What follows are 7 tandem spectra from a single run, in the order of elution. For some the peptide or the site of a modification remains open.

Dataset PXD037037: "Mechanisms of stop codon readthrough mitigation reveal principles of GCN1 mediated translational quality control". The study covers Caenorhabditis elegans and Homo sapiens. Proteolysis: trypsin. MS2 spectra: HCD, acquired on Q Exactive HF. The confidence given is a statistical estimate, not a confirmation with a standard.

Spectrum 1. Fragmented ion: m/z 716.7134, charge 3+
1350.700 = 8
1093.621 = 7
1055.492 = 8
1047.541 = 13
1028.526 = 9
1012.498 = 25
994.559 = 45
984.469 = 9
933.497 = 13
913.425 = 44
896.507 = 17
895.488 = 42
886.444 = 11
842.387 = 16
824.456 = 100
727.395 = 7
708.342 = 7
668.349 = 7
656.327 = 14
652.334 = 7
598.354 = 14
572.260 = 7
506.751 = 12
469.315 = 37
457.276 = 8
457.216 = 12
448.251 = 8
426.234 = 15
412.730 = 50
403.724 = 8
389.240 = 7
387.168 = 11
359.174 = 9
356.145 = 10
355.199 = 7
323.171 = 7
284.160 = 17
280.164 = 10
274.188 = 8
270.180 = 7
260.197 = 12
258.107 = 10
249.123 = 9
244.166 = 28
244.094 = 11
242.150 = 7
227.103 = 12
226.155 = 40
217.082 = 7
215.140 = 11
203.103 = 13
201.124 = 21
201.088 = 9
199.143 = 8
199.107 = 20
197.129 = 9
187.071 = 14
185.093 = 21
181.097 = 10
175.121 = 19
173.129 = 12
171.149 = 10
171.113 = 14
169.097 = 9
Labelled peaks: 226.155 y2-H2O, 244.166 y2, 258.107 int. GEA, 270.180 int. AVV, 323.171 b4-H2O, 355.199 y6-H2O++, 356.145 int. PEE, 403.724 y7-H2O++, 412.730 y7++, 426.234 int. PTVQ, 448.251 y8++, 469.315 y4, 598.354 y5, 652.334 b7-NH3, 656.327 int. PTVQTE, 727.395 y6, 824.456 y7, 895.488 y8, 984.469 b10, 994.559 y9, 1055.492 b11, 1093.621 y10, 1350.700 y13
Potential peptides:
#1 AAPTVQTEGEAVVAPEEPKPK	0.99
Share of listed intensity explained: 48%

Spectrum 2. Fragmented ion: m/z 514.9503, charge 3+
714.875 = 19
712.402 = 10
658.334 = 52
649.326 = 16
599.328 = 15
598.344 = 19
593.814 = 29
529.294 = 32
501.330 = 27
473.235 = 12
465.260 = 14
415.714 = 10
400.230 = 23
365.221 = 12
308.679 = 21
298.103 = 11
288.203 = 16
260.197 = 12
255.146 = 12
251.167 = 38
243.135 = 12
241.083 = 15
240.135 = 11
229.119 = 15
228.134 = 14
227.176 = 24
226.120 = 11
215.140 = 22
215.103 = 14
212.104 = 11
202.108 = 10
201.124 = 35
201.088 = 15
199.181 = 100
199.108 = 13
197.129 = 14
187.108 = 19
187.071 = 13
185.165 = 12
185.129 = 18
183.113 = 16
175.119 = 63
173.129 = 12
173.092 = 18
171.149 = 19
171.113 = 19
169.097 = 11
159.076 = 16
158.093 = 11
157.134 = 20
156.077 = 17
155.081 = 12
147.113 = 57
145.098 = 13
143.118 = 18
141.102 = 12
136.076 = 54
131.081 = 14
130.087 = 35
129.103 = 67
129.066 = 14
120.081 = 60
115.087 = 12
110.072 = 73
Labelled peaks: 158.093 y1-NH3, 175.119 y1, 199.181 a2, 227.176 b2, 251.167 y4++, 288.203 y2, 308.679 y5++, 365.221 y6++, 465.260 y8++, 501.330 y4, 529.294 y10++, 593.814 y11++, 598.344 y5-H2O, 599.328 y5-NH3, 649.326 y12-H2O++, 658.334 y12++, 712.402 y6-NH3, 714.875 y13++
Potential peptides:
#1 IIEEGAAELDGRLR picked at isotope +1	0.99
Share of listed intensity explained: 36%

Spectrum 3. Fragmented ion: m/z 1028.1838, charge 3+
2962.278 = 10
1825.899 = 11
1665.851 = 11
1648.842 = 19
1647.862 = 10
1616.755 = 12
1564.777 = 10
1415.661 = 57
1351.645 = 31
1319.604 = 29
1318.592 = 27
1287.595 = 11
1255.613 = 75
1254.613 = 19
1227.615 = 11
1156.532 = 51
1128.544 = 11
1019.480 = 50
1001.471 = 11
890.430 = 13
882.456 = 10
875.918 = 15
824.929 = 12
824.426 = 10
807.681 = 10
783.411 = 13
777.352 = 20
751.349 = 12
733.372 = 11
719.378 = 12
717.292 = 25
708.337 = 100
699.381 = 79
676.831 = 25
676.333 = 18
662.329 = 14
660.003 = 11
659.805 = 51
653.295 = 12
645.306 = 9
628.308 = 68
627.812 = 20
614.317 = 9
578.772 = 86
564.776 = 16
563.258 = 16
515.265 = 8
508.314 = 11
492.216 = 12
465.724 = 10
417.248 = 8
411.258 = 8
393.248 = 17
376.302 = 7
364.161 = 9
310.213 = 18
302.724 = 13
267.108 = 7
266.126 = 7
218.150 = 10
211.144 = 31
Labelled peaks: 211.144 int. PI, 218.150 y2, 266.126 int. HQ, 267.108 int. EH, 310.213 int. VPI, 364.161 b3, 411.258 int. PIVT, 417.248 y4, 492.216 b4, 508.314 int. PIVTP, 563.258 b5, 578.772 b10++, 627.812 y12-CH4SO++, 628.308 b11++, 645.306 b6-NH3, 659.805 y12++, 662.329 b6, 676.333 y13-CH4SO++, 676.831 b12++, 699.381 y7, 708.337 y13++, 717.292 int. PPPYM(ox)D, 733.372 b13++, 777.352 b7, 824.426 b15-H2O++, 824.929 b15-NH3++, 890.430 b8, 1001.471 b9-H2O, 1019.480 b9, 1128.544 a10, 1156.532 b10, 1227.615 a11, 1254.613 y12-CH4SO, 1255.613 b11, 1318.592 y12, 1319.604 y12 M+1, 1415.661 y13, 1647.862 b15-H2O, 1648.842 b15-NH3, 1665.851 b15, 1825.899 y17
Potential peptides:
#1 PEHQAVDIEHVPIVTPPPYM(ox)DPANAQAK picked at isotope +2	0.85
#2 PEHQAVDIEHVPIVTPPP(ox)YMDPANAQAK picked at isotope +2	0.05
#3 PEHQAVDIEHVPIVTPP(ox)PYMDPANAQAK picked at isotope +2	0.05
Localization is not certain.
Share of listed intensity explained: 82%

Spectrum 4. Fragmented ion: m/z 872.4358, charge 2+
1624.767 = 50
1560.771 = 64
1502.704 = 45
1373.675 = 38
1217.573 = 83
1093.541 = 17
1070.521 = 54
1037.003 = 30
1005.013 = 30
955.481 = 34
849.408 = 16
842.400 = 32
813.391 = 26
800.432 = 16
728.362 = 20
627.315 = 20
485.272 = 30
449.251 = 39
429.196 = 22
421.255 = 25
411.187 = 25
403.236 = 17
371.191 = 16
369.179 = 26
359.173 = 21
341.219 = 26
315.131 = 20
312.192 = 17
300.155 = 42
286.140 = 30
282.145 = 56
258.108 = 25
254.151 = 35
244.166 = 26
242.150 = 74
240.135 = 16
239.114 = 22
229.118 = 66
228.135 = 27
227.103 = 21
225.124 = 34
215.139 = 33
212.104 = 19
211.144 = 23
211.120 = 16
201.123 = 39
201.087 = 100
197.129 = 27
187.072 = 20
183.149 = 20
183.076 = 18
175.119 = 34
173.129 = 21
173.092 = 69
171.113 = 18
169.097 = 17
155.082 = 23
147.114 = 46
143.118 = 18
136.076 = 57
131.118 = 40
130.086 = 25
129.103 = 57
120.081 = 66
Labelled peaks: 120.081 immonium F, 129.103 y1-H2O, 130.086 y1-NH3, 147.114 y1, 225.124 b2-NH3, 242.150 b2, 286.140 int. EGV, 315.131 int. QEG, 371.191 b3, 411.187 b4-NH3, 485.272 y5, 728.362 y7, 842.400 y8, 955.481 y9, 1070.521 y10, 1217.573 y11, 1373.675 y13, 1502.704 y14
Potential peptides:
#1 IQEGVFDINNEAN(-nh3)GIK	0.65

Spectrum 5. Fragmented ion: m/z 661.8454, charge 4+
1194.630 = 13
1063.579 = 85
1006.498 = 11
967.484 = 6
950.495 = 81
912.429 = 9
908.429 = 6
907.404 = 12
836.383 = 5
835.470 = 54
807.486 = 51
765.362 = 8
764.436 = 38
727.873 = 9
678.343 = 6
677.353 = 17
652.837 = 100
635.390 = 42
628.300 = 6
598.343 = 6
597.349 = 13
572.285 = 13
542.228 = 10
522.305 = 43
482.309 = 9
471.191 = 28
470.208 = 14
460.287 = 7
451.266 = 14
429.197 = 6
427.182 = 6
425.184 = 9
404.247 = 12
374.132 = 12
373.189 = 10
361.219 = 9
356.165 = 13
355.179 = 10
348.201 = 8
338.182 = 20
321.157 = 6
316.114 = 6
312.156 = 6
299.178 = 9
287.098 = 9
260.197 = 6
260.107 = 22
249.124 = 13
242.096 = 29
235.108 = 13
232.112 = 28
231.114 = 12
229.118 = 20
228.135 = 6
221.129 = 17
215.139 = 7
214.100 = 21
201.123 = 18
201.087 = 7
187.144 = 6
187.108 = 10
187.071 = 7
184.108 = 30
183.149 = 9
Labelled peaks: 572.285 y10++, 628.300 y5, 677.353 y12++, 727.873 y13++, 765.362 y6, 836.383 y7, 912.429 b9, 1006.498 y9
Potential peptides:
#1 APVDDVTVDYLTPLHVAAHC(cam)GHVR picked at isotope +2	0.90
Share of listed intensity explained: 7%

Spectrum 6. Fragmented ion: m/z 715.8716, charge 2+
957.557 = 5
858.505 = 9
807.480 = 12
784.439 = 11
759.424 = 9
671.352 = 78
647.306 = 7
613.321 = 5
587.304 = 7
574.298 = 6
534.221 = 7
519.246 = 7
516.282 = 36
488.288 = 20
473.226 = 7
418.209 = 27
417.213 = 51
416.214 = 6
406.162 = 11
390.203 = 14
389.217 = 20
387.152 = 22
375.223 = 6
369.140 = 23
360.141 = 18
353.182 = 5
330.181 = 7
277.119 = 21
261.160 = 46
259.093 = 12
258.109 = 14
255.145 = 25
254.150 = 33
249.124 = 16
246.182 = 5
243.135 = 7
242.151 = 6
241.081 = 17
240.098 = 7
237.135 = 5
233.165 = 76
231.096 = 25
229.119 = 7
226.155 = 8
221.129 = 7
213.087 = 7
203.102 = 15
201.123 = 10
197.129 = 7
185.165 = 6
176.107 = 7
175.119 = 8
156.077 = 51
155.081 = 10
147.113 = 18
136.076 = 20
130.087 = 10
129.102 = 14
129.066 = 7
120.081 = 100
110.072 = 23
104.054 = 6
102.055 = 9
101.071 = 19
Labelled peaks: 101.071 immonium Q, 102.055 immonium E, 110.072 immonium H, 120.081 immonium F, 136.076 immonium Y, 155.081 int. PG, 156.077 y1, 231.096 int. EE-CO, 233.165 a2, 237.135 y2-H2O, 240.098 int. EQ-H2O, 241.081 int. EE-H2O, 242.151 int. QI, 249.124 int. FE-CO, 254.150 int. PGV, 255.145 y2, 258.109 int. EQ, 259.093 int. EE, 261.160 b2, 277.119 int. FE, 369.140 int. EEQ-H2O, 387.152 int. EEQ, 390.203 b3, 406.162 int. FEE, 417.213 int. PGVY, 418.209 y3, 516.282 int. PGVYV, 519.246 b4, 534.221 int. FEEQ, 574.298 y5, 647.306 b5, 671.352 y6, 784.439 y7
Potential peptides:
#1 LFEEQIPGVYVH	0.99
Share of listed intensity explained: 75%

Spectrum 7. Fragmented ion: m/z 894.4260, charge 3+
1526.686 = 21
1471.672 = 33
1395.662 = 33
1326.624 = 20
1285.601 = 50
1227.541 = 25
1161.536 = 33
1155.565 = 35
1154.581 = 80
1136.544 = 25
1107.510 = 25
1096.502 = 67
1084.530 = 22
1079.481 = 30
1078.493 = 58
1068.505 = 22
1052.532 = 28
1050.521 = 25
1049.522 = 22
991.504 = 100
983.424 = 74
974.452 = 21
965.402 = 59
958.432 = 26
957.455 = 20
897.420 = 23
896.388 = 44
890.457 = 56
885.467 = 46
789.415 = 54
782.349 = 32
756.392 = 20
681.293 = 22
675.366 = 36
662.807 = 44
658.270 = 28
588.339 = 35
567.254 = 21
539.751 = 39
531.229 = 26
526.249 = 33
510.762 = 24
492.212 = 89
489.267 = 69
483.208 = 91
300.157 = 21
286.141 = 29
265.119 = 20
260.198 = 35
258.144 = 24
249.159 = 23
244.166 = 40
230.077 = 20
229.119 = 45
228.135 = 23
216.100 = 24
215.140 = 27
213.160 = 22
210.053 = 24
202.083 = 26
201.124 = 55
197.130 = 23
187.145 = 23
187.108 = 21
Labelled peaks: 187.108 int. SV, 201.124 int. SL, 202.083 b2, 216.100 int. NT, 229.119 int. ID, 230.077 int. DN, 260.198 y2, 265.119 int. YT, 300.157 int. IDA, 483.208 b9-H2O++, 489.267 y4, 492.212 b9++, 539.751 b10-H2O++, 567.254 b5, 588.339 y5, 662.807 b12++, 675.366 y6, 681.293 b6, 782.349 b7, 789.415 y7, 890.457 y8, 896.388 b8, 965.402 b9-H2O, 983.424 b9, 991.504 y9, 1068.505 a10, 1078.493 b10-H2O, 1079.481 b10-NH3, 1096.502 b10, 1136.544 y10-H2O, 1154.581 y10, 1285.601 y11, 1395.662 b13, 1471.672 y13, 1526.686 b14
Potential peptides:
#1 NSLHDNTNSLIDAMYTTNSVNDLK picked at isotope +1	0.99
Share of listed intensity explained: 67%